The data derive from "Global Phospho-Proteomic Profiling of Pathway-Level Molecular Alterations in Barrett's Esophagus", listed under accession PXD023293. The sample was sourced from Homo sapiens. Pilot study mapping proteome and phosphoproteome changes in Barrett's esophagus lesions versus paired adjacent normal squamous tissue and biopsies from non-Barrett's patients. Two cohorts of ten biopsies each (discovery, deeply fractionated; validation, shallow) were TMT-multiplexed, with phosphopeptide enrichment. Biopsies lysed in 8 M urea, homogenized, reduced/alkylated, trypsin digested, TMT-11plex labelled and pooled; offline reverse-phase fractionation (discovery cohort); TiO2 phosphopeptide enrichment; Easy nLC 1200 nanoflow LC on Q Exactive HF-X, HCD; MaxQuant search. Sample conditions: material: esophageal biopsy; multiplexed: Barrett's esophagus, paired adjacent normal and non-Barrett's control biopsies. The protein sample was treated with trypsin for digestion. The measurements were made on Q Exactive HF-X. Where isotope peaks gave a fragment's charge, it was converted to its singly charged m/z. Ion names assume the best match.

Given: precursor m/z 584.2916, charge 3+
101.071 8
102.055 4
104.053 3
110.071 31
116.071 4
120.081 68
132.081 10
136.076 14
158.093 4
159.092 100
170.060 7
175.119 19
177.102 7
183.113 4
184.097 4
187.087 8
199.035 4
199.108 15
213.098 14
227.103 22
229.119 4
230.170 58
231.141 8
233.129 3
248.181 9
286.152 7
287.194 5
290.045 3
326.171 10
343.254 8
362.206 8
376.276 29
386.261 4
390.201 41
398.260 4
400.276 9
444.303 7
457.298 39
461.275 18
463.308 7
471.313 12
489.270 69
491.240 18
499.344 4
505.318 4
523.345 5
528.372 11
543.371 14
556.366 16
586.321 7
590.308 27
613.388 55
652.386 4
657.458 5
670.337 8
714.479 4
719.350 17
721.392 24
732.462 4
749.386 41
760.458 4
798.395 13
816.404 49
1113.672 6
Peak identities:
101.071,immonium Q
102.055,immonium E
104.053,immonium M
136.076,immonium Y
158.093,y1-NH3
159.092,immonium W
175.119,y1
199.108,PE-CO internal
227.103,PE internal
229.119,EV internal
230.170,whole tag
286.152,y2-NH3
326.171,PEV internal
362.206,a1
390.201,b1
461.275,a2
489.270,b2
491.240,y4
586.321,b3
590.308,y5
719.350,y6
721.392,a4
749.386,b4
798.395,y7-H2O
816.404,y7
Top hit: [+229.1629]-C[+57.0215]VPYWPEVGMQR
ID confidence: 0.99
PTMs: a TMT 6/10/11-plex tag on the N-terminus and carbamidomethylation on C1
Formula: C76[13C]4H120N19[15N]O20S2
Precursor error: -0.2 ppm
Backbone bonds with an ion: 9 of 11
Protein: Tyrosine-protein phosphatase non-receptor type 6 (PTPN6, P29350)
Location: 361-372
Organism: Homo sapiens